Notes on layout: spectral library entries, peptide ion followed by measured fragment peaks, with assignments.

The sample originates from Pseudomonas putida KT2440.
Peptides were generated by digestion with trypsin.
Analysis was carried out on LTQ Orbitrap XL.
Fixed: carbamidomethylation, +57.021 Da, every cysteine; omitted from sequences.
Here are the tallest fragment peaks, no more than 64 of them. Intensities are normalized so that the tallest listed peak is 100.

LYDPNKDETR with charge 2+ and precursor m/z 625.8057
110.07(12%)|129.10(3%)|136.08(31%) [imm. Y]|175.12(3%) [y1]|249.16(54%) [a2]|
276.17(27%) [y2]|277.15(11%) [b2]|392.18(13%) [b3]|405.21(6%) [y3]|430.22(100%) [y7++]|
487.73(37%) [y8++]|569.26(17%) [y9++]|859.43(77%) [y7]|974.45(28%) [y8]
Match confidence: 99%

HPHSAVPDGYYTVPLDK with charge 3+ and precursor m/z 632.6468
136.08(68%) [imm. Y]|143.12(8%) [AV-CO internal]|171.11(7%) [AV internal]|173.13(43%) [TV-CO internal]|201.12(16%) [TV internal]|
213.09(7%) [PD internal]|235.12(13%) [b2]|262.14(9%) [y2]|270.11(13%) [PDG internal]|326.17(4%) [PLD internal]|
354.17(4%) [b3-H2O]|387.16(8%)|395.20(13%) [HSAV internal]|405.18(3%)|472.28(100%) [y4]|
571.34(11%) [y5]|594.33(8%)|611.30(22%) [b6-H2O]|629.31(40%) [b6]|672.39(27%) [y6]|
686.39(14%)|693.39(3%)|746.40(16%)|835.45(29%) [y7]|898.41(13%) [b9]|
995.50(3%)|1061.48(4%) [b10]|1066.53(27%)
Match confidence: 99%

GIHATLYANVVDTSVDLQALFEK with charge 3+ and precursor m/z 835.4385
423.22(52%) [y3]|471.25(24%) [b9++]|520.78(23%) [b10++]|536.31(13%) [y4]|593.34(12%) [b6]|
607.34(23%) [y5]|735.40(5%) [y6]|756.40(29%) [b7]|827.44(35%) [b8]|848.49(16%) [y7]|
877.38(23%)|941.48(100%) [b9]|963.51(71%) [y8]|1040.54(57%) [b10]|1062.58(35%) [y9]|
1063.57(12%)|1149.60(33%)|1250.66(17%) [y11]|1365.69(63%) [y12]|1464.76(19%) [y13]|
1465.74(10%)
Match confidence: 99%

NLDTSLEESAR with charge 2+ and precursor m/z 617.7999
86.10(60%) [imm. L/I]|101.07(9%)|110.07(8%)|120.08(4%)|129.10(39%)|
143.12(22%)|171.11(15%)|175.12(15%) [y1]|183.11(9%)|200.14(100%) [a2]|
210.02(26%)|217.14(34%)|228.13(37%) [b2]|242.15(5%)|455.19(8%)|
504.25(9%)|591.27(14%) [y5]|690.31(44%)|704.35(9%) [y6]|789.38(13%)|
791.39(15%) [y7]|892.43(25%) [y8]|1007.46(72%) [y9]
Match confidence: 99%